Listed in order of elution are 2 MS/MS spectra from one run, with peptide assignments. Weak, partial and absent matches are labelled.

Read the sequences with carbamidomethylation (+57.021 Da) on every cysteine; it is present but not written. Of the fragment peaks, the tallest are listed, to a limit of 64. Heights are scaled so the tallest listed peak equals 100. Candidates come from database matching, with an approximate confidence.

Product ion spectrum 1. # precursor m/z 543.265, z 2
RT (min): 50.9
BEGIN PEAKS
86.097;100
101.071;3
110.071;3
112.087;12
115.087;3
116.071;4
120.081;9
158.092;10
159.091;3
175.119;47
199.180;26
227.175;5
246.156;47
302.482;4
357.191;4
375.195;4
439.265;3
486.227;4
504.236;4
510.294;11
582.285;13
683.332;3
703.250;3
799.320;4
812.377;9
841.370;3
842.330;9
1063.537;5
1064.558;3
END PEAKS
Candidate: no peptide assigned
Neutral mass: 1084.515 Da

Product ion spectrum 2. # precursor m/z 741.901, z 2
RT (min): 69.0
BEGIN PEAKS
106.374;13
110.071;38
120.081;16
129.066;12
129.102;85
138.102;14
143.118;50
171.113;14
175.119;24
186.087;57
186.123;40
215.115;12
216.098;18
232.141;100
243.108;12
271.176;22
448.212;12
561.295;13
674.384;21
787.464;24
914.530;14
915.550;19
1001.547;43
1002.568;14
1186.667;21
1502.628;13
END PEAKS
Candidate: no peptide assigned
Neutral mass: 1481.787 Da

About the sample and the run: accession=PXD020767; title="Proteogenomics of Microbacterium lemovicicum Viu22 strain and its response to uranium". The specimen is from Microbacterium sp. LEw-1055. The sample: strain: Viu22. The digesting enzyme was trypsin. Mass spectrometer used: Q Exactive HF.